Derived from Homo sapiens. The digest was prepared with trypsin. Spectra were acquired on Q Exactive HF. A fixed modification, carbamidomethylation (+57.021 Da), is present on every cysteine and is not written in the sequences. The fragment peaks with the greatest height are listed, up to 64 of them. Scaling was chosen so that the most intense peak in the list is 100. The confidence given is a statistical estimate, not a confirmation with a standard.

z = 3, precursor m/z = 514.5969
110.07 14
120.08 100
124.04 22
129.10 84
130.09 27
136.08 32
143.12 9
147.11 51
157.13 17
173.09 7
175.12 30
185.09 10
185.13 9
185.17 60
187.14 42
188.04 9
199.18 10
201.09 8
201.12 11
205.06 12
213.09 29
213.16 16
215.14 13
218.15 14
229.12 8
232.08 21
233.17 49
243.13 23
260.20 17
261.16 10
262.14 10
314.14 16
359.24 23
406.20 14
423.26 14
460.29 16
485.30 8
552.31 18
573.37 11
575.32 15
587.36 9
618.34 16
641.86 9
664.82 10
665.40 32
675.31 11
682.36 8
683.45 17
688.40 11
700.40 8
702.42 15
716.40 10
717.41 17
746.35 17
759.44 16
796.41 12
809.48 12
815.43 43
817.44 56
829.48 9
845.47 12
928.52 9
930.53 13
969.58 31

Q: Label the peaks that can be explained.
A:
147.11 → y1 +K
260.20 → y2 +L
423.26 → y3 +Y
552.31 → y4 +E
665.40 → y5 +L
205.06 → b2 +GM[+15.9949]
675.31 → b6
746.35 → b7 +A
129.10 → y1-H2O
130.09 → y1-NH3
682.36 → b7-CH4SO
136.08 → Imm-Y

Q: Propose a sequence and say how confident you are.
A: GM[+15.9949]LKDNAMLEYLK - 0.99

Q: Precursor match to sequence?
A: The calculated m/z equals 514.5949; accordingly, the error equals +3.8 ppm.

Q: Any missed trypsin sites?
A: 1 missed: after K4.

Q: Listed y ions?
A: y1, y2, y3, y4 and y5.

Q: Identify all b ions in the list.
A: b2, b6 and b7.